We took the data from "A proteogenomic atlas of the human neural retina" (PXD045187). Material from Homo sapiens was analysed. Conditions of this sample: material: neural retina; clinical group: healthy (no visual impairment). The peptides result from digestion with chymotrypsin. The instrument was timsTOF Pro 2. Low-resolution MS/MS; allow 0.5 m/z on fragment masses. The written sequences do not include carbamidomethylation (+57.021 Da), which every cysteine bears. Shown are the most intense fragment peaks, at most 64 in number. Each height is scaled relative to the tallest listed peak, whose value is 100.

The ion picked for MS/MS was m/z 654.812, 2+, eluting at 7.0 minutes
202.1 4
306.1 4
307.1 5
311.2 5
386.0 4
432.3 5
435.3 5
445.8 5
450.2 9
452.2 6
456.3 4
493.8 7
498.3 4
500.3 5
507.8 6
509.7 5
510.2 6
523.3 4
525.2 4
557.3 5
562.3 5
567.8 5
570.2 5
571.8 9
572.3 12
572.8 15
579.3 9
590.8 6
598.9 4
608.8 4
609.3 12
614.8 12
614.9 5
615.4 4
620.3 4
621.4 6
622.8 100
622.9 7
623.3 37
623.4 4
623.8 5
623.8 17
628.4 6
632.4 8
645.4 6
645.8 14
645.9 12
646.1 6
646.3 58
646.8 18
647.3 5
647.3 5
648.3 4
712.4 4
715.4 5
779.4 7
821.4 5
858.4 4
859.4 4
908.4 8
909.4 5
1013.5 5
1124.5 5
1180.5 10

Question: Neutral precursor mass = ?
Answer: Neutral mass: 1307.609 Da; formula: (m/z − 1.00728) × 2.

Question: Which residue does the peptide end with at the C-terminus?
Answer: It is methionine (M).

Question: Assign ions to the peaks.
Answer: 450.2 [y3 +RQM(ox)], 579.3 [y4 +E], 779.4 [y6 +SL], 908.4 [y7 +E], 1180.5 [y10 +GTN], 590.8 [y10++], 859.4 [b8], 572.3 [b10++ +RQ], 432.3 [y3-H2O], 712.4 [b7-H2O], 645.8 [parent-H2O++], 909.4 [y7 13C]

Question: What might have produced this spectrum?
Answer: KGTNESLERQM(ox), firm, 99%

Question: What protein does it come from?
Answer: Vimentin (VIM, P08670), residues 334 to 344.

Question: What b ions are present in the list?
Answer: b8 and b10.

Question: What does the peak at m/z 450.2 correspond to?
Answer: That peak, m/z 450.2, is y3: the last 3 residues (RQM), charge 1+.